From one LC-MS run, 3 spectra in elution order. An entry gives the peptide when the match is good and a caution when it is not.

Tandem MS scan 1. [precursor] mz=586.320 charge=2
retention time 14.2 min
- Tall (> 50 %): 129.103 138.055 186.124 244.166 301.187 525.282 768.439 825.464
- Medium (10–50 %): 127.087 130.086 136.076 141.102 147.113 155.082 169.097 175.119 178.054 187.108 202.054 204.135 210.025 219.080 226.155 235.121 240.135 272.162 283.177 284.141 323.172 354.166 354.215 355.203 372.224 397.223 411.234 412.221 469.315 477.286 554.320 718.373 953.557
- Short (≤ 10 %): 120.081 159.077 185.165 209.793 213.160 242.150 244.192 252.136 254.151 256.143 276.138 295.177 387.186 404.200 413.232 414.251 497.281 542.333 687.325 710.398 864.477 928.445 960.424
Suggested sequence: AM(+15.99)K(+57.02)PWIQPK
Confidence: 0.70
Alternatives: n/a
Interpreted peaks:
| m/z | ion |
|---|---|
| 129.103 | y1-H2O |
| 130.086 | y1-NH3 |
| 147.113 | y1 |
| 155.082 | b2-CH4SO |
| 219.080 | b2 |
| 226.155 | y2-H2O |
| 244.166 | y2 |
| 354.215 | y3-H2O |
| 355.203 | y3-NH3 |
| 372.224 | y3 |
| 397.223 | int(PWI) |
| 404.200 | b3 |
| 477.286 | y7 2+ |
| 525.282 | int(PWIQ) |
| 554.320 | precursor-CH4SO 2+ |
| 687.325 | b5 |
| 768.439 | y6 |
| 864.477 | b7-CH4SO |
| 953.557 | y7 |

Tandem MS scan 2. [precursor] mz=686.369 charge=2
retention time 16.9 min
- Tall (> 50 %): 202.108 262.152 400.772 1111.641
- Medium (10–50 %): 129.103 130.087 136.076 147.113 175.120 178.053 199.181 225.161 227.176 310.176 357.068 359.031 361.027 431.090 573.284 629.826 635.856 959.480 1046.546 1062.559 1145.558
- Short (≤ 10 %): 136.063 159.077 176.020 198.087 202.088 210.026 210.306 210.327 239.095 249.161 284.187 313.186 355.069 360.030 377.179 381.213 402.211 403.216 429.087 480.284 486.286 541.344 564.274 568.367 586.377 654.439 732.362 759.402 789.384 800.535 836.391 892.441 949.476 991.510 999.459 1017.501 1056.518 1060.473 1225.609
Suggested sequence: IIE(+57.02)NLHDVAYK
Confidence: 0.55
Alternatives: IIENLH(+57.02)DVAYK (0.15); IIENLHD(+57.02)VAYK (0.05)
Interpreted peaks for the leading candidate:
| m/z | ion |
|---|---|
| 129.103 | y1-H2O |
| 130.087 | y1-NH3 |
| 136.076 | immonium Y |
| 147.113 | y1 |
| 199.181 | a2 |
| 227.176 | b2 |
| 310.176 | y2 |
| 381.213 | y3 |
| 480.284 | y4 |
| 564.274 | y9-H2O 2+ |
| 573.284 | y9 2+ |
| 629.826 | y10 2+ |
| 732.362 | y6 |
| 759.402 | b6-H2O |
| 892.441 | b7 |
| 959.480 | y8 |
| 991.510 | b8 |
| 1062.559 | b9 |
| 1145.558 | y9 |
| 1225.609 | b10 |

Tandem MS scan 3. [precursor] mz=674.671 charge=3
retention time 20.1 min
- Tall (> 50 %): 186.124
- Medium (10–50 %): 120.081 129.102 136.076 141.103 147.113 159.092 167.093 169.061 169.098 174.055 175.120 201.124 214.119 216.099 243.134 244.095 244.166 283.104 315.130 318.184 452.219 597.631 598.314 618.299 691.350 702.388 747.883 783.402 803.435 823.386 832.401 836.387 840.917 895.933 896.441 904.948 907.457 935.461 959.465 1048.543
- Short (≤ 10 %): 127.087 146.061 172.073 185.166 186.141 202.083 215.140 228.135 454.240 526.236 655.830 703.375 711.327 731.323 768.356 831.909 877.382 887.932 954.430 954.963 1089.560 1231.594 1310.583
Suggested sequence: NVQDAIADAEQRGEH(+57.02)ALK
Confidence: 0.20
Alternatives: NVQDAIADAEQRGE(+57.02)HALK (0.10); NVQDAIADAE(+57.02)QRGEHALK (0.10)
Interpreted peaks for the leading candidate:
| m/z | ion |
|---|---|
| 129.102 | y1-H2O |
| 147.113 | y1 |
| 186.124 | a2 |
| 214.119 | b2 |
| 315.130 | int(QDA) |
| 598.314 | y10 2+ |
| 655.830 | y11 2+ |
| 691.350 | y12 2+ |
| 747.883 | y13 2+ |
| 783.402 | y14 2+ |
| 831.909 | y15-H2O 2+ |
| 832.401 | y15-NH3 2+ |
| 840.917 | y15 2+ |
| 895.933 | y16-H2O 2+ |
| 896.441 | y16-NH3 2+ |
| 904.948 | y16 2+ |

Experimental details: The sample material stems from Mus musculus. The sample: extract: gel band, in-gel tryptic digest. Enzyme: trypsin. The instrument in this experiment was Q Exactive; ions were fragmented by HCD.